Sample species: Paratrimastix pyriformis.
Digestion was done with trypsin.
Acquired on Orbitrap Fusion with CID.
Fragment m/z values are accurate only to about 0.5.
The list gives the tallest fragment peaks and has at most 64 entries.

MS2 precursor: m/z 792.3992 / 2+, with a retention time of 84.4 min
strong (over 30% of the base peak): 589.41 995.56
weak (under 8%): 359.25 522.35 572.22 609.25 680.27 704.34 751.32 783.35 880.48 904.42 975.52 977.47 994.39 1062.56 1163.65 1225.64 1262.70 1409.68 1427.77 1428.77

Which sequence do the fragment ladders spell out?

In neutral form, the 2+ precursor at m/z 792.3992 has a mass of 1582.784 Da.

The y ladder begins at 19.018 (water plus a proton) and is read from the C-terminus:
y 589.41: +570.39 = unidentified residues
y 704.34: +114.93 = D
y 1062.56: +358.22 = unidentified residues
y 1225.64: +163.08 = Y
Last y -> MH+ (whole peptide): 358.15 = E with the terminal +229.16

With a proton (1.007) as the starting point, the b ladder from the N-terminus reads:
b1 359.25: +358.24 = E with the terminal +229.16
b2 522.35: +163.10 = Y
b4 680.27: +157.92 = possibly A + S, or G + T (order not shown)
b5 751.32: +71.05 = A
b6 880.48: +129.16 = E
b7 995.56: +115.08 = D
b9 1163.65: +168.09 = possibly A + P (order not shown)
b10 1262.70: +99.05 = V
b11 1409.68: +146.98 = F
From: last b ion; to: whole peptide (MH+ - H2O); difference: 156.10 = R

Combined: [+229.1629]-EY[gap 157.92]AED[gap 168.09]VFR. These steps give only the mass of each gap.

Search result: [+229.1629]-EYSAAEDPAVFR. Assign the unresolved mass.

- SA: calculated 158.069, observed 157.92
- PA: calculated 168.090, observed 168.09
The peptide's calculated mass is 1582.783 Da.

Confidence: very high
Annotated peaks: b(1) = 359.25 | b(2) = 522.35 | y(5)-NH3 = 572.22 | y(5) = 589.41 | b(4) = 680.27 | y(6) = 704.34 | b(5) = 751.32 | b(6) = 880.48 | b(7)-H2O = 977.47 | b(7) = 995.56 | y(10) = 1062.56 | b(9) = 1163.65 | y(11) = 1225.64 | b(10) = 1262.70 | b(11) = 1409.68